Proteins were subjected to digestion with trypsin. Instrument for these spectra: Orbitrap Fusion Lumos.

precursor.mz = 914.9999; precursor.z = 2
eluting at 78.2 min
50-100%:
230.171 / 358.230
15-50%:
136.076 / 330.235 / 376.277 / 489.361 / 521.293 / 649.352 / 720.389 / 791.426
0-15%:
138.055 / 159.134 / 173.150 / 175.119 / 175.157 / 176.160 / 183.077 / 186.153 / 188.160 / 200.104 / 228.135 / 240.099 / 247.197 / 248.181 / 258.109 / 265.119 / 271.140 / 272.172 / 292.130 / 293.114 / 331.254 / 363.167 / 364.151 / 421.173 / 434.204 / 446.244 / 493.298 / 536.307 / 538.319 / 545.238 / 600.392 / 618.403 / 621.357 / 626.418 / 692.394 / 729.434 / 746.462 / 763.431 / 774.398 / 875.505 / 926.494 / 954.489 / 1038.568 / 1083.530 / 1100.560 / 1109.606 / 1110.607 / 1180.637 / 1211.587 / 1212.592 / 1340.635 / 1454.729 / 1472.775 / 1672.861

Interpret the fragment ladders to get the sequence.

The uncharged mass of the precursor at m/z 914.9999 (2+) is 1827.985 Da.

y ladder, starting at 19.018 for water plus a proton, read from the C-terminus:
y1 376.277: +357.259 = K(+229.16)
y2 489.361: +113.084 = L/I
y3 618.403: +129.042 = E
y4 746.462: +128.059 = Q
y5 875.505: +129.043 = E
y6 1038.568: +163.063 = Y
y7 1109.606: +71.038 = A
y8 1180.637: +71.031 = A
Delta mass, final y ion to intact peptide (MH+): 648.36 = a gap, not read here

b series, reading in from the N-terminus, initial value a proton (1.007):
b1 358.230: +357.223 = Q with the terminal +229.16
b2 521.293: +163.063 = Y
b3 649.352: +128.059 = Q
b4 720.389: +71.037 = A
b5 791.426: +71.037 = A
b6 954.489: +163.063 = Y
b7 1083.530: +129.041 = E
b8 1211.587: +128.057 = Q
b9 1340.635: +129.048 = E
Subtract the last b ion from the whole peptide (MH+, less water): 470.35 = a mass that would fit K(+229.16) + L/I

The matched peptide reads (+229.16)-QYQAAYEQELK(+229.16) and has a calculated mass of 1827.977 Da. The masses do not tell L from I, so that choice is not read from the ladders.

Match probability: 99%
Annotation: Y immonium = 136.076 | int(QA) = 200.104 | cleaved tag = 230.171 | int(EQ-H2O) = 240.099 | int(EQ) = 258.109 | int(YE-CO) = 265.119 | int(QAA) = 271.140 | int(YQ) = 292.130 | int(YE) = 293.114 | a1 = 330.235 | b1 = 358.230 | int(YQA) = 363.167 | int(AYE) = 364.151 | y1 = 376.277 | int(YEQ) = 421.173 | int(YQAA) = 434.204 | y2 = 489.361 | a2 = 493.298 | b2 = 521.293 | y3-H2O = 600.392 | y3 = 618.403 | a3 = 621.357 | b3 = 649.352 | a4 = 692.394 | b4 = 720.389 | y4-NH3 = 729.434 | y4 = 746.462 | a5 = 763.431 | b5-NH3 = 774.398 | b5 = 791.426 | y5 = 875.505 | a6 = 926.494 | b6 = 954.489 | y6 = 1038.568 | b7 = 1083.530 | y7 = 1109.606 | y7 isotope = 1110.607 | y8 = 1180.637 | b8 = 1211.587 | b9 = 1340.635 | y10-NH3 = 1454.729